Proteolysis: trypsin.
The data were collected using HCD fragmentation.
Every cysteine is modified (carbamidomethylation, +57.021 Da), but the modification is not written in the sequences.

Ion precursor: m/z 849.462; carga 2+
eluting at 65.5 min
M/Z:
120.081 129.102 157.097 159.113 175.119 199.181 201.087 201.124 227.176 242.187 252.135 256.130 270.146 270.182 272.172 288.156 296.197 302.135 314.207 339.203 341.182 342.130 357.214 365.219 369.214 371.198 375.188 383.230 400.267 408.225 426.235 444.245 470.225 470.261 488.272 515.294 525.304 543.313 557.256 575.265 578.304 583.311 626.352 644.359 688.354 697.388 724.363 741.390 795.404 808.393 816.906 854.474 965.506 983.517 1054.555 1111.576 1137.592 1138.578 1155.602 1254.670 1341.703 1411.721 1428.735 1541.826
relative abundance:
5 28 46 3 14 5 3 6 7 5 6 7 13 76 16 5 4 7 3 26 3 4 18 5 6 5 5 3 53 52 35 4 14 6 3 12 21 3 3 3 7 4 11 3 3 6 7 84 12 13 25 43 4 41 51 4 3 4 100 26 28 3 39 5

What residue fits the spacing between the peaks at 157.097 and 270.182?
Gap 113.085: leucine or isoleucine (L/I), residue mass 113.084.

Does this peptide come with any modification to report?
Affirmative: carbamylation on the N-terminus.

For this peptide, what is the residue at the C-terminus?
Arginine (R)

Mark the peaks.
{"y_1": 175.12, "y_2": 272.17, "y_3": 400.27, "y_4": 515.29, "y_6": 741.39, "y_7": 854.47, "y_8": 983.52, "y_9": 1054.56, "y_10": 1155.60, "y_10++": 578.30, "y_11": 1254.67, "y_12": 1341.70, "y_13": 1428.74, "y_14": 1541.83, "b_1": 157.10, "b_2": 270.18, "b_3": 357.21, "b_4": 444.25, "b_5": 543.31, "b_6": 644.36, "y_6-NH3": 724.36, "y_8-H2O": 965.51, "y_10-H2O": 1137.59, "y_10-NH3": 1138.58, "y_13-NH3": 1411.72, "b_3-H2O": 339.20, "b_4-H2O": 426.24, "b_5-H2O": 525.30, "b_6-H2O": 626.35, "b_7-H2O": 697.39, "a_1": 129.10, "a_2": 242.19, "internal-AE": 201.09, "internal-LS": 201.12, "internal-LSS-H2O": 270.15, "internal-LSS": 288.16, "internal-TAE": 302.14, "internal-DKP": 341.18, "internal-PED": 342.13, "internal-SSVT": 375.19, "internal-PEDK": 470.23}

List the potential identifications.
(carb)-LLSSVTAELPEDKPR (prob. 0.90)